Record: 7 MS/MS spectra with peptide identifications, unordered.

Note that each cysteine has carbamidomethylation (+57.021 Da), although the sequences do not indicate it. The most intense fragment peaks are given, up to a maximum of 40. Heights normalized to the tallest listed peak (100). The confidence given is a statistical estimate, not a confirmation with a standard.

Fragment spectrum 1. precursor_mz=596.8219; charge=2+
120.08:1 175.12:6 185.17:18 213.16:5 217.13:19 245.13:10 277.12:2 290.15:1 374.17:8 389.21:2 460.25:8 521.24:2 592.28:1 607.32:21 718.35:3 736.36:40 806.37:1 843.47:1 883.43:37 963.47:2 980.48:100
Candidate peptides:
#1 VIPFEFAVDR [confident, 99%]
Monoisotopic mass: 1191.6288 Da | Cleavages seen: 8 of 9 | Observed mass: 1191.629 Da
Peak labels: y8 980.48, y6 736.36, y7 883.43, y5 607.32, internal-PF-CO 217.13, a2 185.17, internal-PF 245.13, internal-PFE 374.17, y4 460.25, y1 175.12, b2 213.16, y6-H2O 718.35, y3 389.21, internal-PFEF 521.24, internal-FE 277.12, y8-NH3 963.47, internal-PFEFA 592.28, y2 290.15, immonium F 120.08

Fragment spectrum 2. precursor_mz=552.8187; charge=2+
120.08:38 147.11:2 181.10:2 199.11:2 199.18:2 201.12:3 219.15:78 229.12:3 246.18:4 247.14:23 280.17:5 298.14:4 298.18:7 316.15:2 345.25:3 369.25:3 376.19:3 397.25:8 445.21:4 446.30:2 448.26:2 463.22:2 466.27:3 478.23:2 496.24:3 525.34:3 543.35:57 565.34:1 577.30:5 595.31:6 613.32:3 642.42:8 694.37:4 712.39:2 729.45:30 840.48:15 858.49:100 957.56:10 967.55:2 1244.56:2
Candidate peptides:
#1 FVESVPTVVK [confident, 99%]
Monoisotopic mass: 1103.6227 Da | Cleavages seen: 9 of 9 | Observed mass: 1103.623 Da
Peak labels: y8 858.49, a2 219.15, y5 543.35, immonium F 120.08, y7 729.45, b2 247.14, y8-H2O 840.48, y9 957.56, internal-VPTV 397.25, y6 642.42, internal-VPT 298.18, internal-VPT-H2O 280.17, internal-VES-H2O 298.14, y2 246.18, b4-H2O 445.21, y3 345.25, b3 376.19, internal-VE 229.12, internal-TV 201.12, y5-H2O 525.34, y1 147.11, internal-PT-H2O 181.10, internal-PT 199.11, internal-VES 316.15, b4 463.22, y4 446.30

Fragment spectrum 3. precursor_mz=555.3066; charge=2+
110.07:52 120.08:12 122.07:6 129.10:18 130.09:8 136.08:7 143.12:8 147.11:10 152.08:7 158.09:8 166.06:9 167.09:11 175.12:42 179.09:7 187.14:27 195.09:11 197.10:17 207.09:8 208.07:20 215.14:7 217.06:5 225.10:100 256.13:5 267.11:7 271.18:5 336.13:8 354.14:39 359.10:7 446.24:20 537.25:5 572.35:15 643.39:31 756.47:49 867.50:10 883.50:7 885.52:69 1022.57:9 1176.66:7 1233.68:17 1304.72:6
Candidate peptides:
#1 SHELAGNLLR [confident, 99%]
Monoisotopic mass: 1108.5989 Da | Cleavages seen: 6 of 9 | Observed mass: 1108.599 Da
Peak labels: b2 225.10, y8 885.52, immonium H 110.07, y7 756.47, y1 175.12, b3 354.14, y6 643.39, a2 197.10, y5 572.35, y8-H2O 867.50, y9 1022.57, b3-H2O 336.13, b2-H2O 207.09, y1-NH3 158.09, internal-HE 267.11, y2-NH3 271.18

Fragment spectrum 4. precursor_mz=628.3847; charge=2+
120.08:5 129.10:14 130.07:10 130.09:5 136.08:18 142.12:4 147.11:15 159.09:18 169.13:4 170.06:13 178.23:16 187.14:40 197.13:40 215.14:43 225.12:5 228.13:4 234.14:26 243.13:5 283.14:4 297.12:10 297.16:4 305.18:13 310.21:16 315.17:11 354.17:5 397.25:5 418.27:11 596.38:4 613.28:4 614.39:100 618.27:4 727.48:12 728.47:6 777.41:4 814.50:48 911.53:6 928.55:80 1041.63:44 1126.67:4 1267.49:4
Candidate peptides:
#1 LTLNSLPVLSAK [confident, 99%]
Monoisotopic mass: 1254.7547 Da | Cleavages seen: 8 of 11 | Observed mass: 1254.755 Da
Peak labels: y6 614.39, y9 928.55, y8 814.50, y10 1041.63, b2 215.14, b2-H2O 197.13, a2 187.14, b3-H2O 310.21, y1 147.11, y1-H2O 129.10, y3 305.18, y7 727.48, internal-LNS 315.17, y4 418.27, y1-NH3 130.09, internal-SLPV 397.25, internal-LN 228.13, y6-H2O 596.38, internal-LNS-H2O 297.16

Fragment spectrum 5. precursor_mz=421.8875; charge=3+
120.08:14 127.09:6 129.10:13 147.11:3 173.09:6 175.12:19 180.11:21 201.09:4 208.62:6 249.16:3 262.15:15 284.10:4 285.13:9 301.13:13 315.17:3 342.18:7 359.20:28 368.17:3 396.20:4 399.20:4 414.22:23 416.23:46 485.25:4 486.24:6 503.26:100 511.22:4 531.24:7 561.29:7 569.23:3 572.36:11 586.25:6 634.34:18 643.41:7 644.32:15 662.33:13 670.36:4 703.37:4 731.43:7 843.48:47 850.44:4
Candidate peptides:
#1 LYHFTVSGPSR [confident, 99%]
Monoisotopic mass: 1262.6408 Da | Cleavages seen: 8 of 10 | Observed mass: 1262.641 Da
Peak labels: y5 503.26, y4 416.23, y3 359.20, b3 414.22, y3(2+) 180.11, y1 175.12, a5 634.34, y2 262.15, b5-H2O 644.32, immonium F 120.08, b5 662.33, internal-YH 301.13, internal-HF 285.13, y3-NH3 342.18, b4 561.29, y5-NH3 486.24, y4(2+) 208.62, y7 703.37, y8 850.44, b3-H2O 396.20, y5-H2O 485.25, y4-NH3 399.20, a2 249.16

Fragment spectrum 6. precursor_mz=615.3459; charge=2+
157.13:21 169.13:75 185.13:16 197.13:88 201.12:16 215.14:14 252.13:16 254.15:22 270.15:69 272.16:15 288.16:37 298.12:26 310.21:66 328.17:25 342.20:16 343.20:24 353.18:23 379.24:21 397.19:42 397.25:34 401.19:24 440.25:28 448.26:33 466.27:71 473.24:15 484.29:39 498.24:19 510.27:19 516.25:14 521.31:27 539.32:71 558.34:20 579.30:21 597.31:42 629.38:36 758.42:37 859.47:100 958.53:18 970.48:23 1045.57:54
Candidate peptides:
#1 ALSVTEAAAVAAR [confident, 99%]
Monoisotopic mass: 1228.6776 Da | Cleavages seen: 6 of 12 | Observed mass: 1228.677 Da
Peak labels: y9 859.47, internal-SVT-H2O 270.15, y11 1045.57, y8 758.42, internal-SVT 288.16, y7 629.38, b3-H2O 254.15, a2 157.13, y6 558.34, y10 958.53, b2 185.13, b3 272.16

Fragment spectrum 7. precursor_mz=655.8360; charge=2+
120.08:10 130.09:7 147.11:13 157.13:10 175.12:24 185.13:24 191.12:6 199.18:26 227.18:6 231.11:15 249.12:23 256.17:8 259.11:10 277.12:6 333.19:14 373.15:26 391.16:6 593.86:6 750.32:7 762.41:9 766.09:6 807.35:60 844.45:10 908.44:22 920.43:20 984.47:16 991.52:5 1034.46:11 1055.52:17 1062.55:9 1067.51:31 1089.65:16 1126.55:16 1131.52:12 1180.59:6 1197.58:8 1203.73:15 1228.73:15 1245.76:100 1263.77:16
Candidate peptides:
#1 IAAFDM[Oxidation]DGTLIK [probable, 85%]
#2 IAAFDM[Oxidation]DGTIIK [unlikely, 5%]
The sequence fits with Ile and with Leu.
Monoisotopic mass: 1309.6588 Da | Cleavages seen: 5 of 11 | Observed mass: 1309.657 Da
Peak labels under the best match: b2 185.13, y8 908.44, y9 1055.52, y10 1126.55, y1 147.11, a2 157.13, immonium F 120.08, y8-CH4SO 844.45, y10-CH4SO 1062.55, y11 1197.58, b3 256.17, y1-NH3 130.09

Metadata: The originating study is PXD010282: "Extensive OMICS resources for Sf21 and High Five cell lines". Species in the dataset: Spodoptera frugiperda and Trichoplusia ni. Protein digestion was performed with trypsin. The peak lists were processed by MaxQuant, which moves fragments of known charge to their 1+ m/z.